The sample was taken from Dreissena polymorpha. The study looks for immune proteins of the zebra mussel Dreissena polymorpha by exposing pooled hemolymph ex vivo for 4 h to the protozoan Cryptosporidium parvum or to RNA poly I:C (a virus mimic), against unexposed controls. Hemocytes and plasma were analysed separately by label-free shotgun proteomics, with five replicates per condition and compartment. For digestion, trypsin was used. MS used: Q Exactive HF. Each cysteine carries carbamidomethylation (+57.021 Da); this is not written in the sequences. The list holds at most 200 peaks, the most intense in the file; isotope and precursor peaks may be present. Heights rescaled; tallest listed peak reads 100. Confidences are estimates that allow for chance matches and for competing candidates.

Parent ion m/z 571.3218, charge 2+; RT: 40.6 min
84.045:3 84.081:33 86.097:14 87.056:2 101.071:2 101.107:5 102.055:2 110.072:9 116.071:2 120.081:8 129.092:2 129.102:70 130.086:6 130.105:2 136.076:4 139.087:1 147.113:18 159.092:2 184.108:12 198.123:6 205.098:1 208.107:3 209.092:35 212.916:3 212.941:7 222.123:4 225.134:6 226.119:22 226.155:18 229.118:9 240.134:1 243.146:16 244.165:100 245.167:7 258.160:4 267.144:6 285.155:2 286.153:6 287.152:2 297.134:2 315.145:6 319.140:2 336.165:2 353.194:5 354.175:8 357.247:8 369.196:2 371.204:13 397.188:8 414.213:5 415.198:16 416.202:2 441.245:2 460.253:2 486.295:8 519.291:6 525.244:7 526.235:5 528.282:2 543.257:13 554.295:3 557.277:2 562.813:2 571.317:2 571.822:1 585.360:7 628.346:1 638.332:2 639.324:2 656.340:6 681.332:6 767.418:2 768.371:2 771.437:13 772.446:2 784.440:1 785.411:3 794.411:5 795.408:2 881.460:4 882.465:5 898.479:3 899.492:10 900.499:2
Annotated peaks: y1 +K 147.113, y2 +P 244.165, y3 +I 357.247, y4 +E 486.295, y5 +V 585.360, y6 +W 771.437, y7 +Q 899.492, b2 +NK 243.146, b3 +Q 371.204, b4 +W 557.277, b5 +V 656.340, b7 +EI 898.479, y1-H2O 129.102, y1-NH3 130.086, y2-H2O 226.155, y7-NH3 882.465, y7-H2O(2+) 441.245, b2-H2O 225.134, b2-NH3 226.119, b3-H2O 353.194, b3-NH3 354.175, b5-H2O 638.332, b5-NH3 639.324, b6-NH3 768.371, b7-NH3 881.460, a1 87.056, precursor-NH3(2+) 562.813, precursor(2+) 571.317, internal VE 229.118, internal WV-CO 258.160, internal WV 286.153, internal QW-CO 287.152, internal QW 315.145, internal WVE-H2O 397.188, internal QWV 414.213, internal WVE 415.198, internal WVEI 528.282, internal QWVE 543.257, imm. E-H2O 84.045, imm. K-NH3 84.081, imm. L/I 86.097, imm. Q 101.071, imm. K 101.107, imm. E 102.055, imm. W 159.092, y1-H2O M+1 130.105, y2 M+1 245.167, internal WVE M+1 416.202, precursor(2+) M+1 571.822, y6 M+1 772.446, y7 M+1 900.499
ID: NKQWVEIPK
Chance of being right: 99%
PTMs: none
Matched intensity: 77%
Bonds covered: 7 of 8
Observed mass: 1140.629 Da
Residues the ladder does not order: N1-K2